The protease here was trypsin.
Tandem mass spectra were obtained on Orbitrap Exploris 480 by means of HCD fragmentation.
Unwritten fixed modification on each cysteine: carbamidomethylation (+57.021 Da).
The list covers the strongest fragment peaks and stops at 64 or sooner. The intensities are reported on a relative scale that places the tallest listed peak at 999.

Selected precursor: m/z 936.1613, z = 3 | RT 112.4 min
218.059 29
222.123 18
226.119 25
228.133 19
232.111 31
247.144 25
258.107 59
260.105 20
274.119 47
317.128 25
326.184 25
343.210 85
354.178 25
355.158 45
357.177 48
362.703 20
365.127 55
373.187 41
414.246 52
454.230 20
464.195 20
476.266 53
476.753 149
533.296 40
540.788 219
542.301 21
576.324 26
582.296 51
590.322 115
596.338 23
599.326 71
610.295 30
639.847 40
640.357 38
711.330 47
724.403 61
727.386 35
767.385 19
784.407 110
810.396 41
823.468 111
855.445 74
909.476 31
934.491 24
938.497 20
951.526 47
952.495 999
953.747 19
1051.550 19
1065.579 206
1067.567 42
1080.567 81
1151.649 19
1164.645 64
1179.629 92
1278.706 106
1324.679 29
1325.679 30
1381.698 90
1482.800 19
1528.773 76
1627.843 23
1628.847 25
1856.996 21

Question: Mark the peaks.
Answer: y3 at 343.210; y4 at 414.246; y5 at 542.301; y6 at 599.326; y7 at 727.386; y8 at 784.407; y9 at 855.445; y10 at 952.495; y10 2+ at 476.753; y11 at 1065.579; y11 2+ at 533.296; y12 at 1164.645; y13 at 1324.679; y14 at 1381.698; y15 at 1528.773; y16 at 1627.843; b6 at 596.338; b7 at 724.403; b7 2+ at 362.703; b8 at 823.468; b9 at 951.526; b9 2+ at 476.266; b10 at 1080.567; b10 2+ at 540.788; b11 at 1179.629; b11 2+ at 590.322; b12 at 1278.706; b14 at 1482.800; y3-NH3 at 326.184; y6-NH3 at 582.296; y8-NH3 at 767.385; b9-NH3 at 934.491; a11 at 1151.649; internal-GC at 218.059; internal-PAG at 226.119; internal-QV at 228.133; internal-CV-CO at 232.111; internal-VF at 247.144; internal-EQ at 258.107; internal-CV at 260.105; internal-GCV at 317.128; internal-PAGQ at 354.178; internal-PEQ at 355.158; internal-EQV at 357.177; internal-FGC at 365.127; internal-PEQV at 454.230; internal-VFGC at 464.195; internal-PEQVQE at 711.330; y13 M+1 at 1325.679; y16 M+1 at 1628.847

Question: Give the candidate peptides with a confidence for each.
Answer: AGIKPEQVQEVVFGCVLPAGQGQAPAR (99%)

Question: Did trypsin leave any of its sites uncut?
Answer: It has none.

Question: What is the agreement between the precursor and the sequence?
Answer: From the calculated m/z, 936.1605, an error of +0.9 ppm follows.

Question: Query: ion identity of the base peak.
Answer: The peak at m/z 952.495 is y10: the last 10 residues (PAGQGQAPAR), charge 1+.